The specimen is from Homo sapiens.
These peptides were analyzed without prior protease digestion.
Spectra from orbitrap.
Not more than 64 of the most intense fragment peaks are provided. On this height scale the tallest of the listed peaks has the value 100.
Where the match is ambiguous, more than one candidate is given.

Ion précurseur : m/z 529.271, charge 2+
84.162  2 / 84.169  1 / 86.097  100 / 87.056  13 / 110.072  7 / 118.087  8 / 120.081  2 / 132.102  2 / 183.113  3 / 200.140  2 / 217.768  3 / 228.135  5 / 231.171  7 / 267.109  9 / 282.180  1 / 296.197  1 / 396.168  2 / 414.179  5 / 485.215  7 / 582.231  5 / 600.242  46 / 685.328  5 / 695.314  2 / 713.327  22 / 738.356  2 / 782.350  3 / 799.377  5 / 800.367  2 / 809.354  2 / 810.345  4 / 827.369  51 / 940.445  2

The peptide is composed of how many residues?
Its length is 9 residues.

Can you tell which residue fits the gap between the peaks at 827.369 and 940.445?
It works out to 113.076, which fits leucine or isoleucine (L/I) (residue mass 113.084).

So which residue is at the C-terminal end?
Valine (V).

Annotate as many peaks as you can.
118.09 y1, 231.17 y2, 267.11 b2, 414.18 b3, 485.22 b4, 600.24 b5, 713.33 b6, 827.37 b7, 940.45 b8, 396.17 b3-18, 582.23 b5-18, 695.31 b6-18, 809.35 b7-18, 810.35 b7-17, 685.33 a6, 799.38 a7, 200.14 internal LN-28, 228.14 internal LN, 86.10 immonium L/I, 87.06 immonium N, 110.07 immonium H, 120.08 immonium F

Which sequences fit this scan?
#1 HEFADLNLV - confident

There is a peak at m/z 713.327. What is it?
What appears at m/z 713.327 is b6, namely the first 6 residues (HEFADL), charge 1+.

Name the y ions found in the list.
y1 and y2.

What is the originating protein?
Cytohesin-3 (CYTH3, O43739), residues 138 to 146.